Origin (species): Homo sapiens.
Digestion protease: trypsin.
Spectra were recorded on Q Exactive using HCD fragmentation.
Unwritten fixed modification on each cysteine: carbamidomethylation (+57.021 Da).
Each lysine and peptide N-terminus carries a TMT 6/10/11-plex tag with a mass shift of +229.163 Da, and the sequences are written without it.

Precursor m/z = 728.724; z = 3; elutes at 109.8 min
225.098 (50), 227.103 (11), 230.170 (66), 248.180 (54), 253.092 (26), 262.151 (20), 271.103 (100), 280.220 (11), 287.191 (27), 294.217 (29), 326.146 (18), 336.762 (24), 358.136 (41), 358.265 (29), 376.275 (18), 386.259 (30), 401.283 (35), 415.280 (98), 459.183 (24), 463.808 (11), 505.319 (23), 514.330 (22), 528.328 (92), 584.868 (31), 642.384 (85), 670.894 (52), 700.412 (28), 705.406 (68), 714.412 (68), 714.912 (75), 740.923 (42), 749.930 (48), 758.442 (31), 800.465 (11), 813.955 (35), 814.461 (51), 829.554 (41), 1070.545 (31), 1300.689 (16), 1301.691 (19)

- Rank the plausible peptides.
  KIEPELDGSAQVTSHD, very strong

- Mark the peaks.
  internal SH at 225.098 | internal EP at 227.103 | cleaved tag at 230.170 | y(2)-H2O at 253.092 | y(2) at 271.103 | b(1) 2+ at 294.217 | internal TSH at 326.146 | y(3) at 358.136 | b(3) 2+ at 415.280 | y(4) at 459.183 | b(4) 2+ at 463.808 | b(5) 2+ at 528.328 | b(6) 2+ at 584.868 | b(7) 2+ at 642.384 | b(8) 2+ at 670.894 | b(9)-H2O 2+ at 705.406 | b(9) 2+ at 714.412 | b(9) 2+ isotope at 714.912 | b(10)-H2O 2+ at 740.923 | b(10) 2+ at 749.930 | b(11) 2+ at 813.955 | b(11) 2+ isotope at 814.461 | b(3) at 829.554

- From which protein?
  Glucose-6-phosphate isomerase (GPI, P06744), residues 524 to 539.

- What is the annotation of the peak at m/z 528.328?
  At m/z 528.328 the ion is b(5) 2+, which denotes the first 5 residues (KIEPE), charge 2+.

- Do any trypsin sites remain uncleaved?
  Uncut after K1; total 1.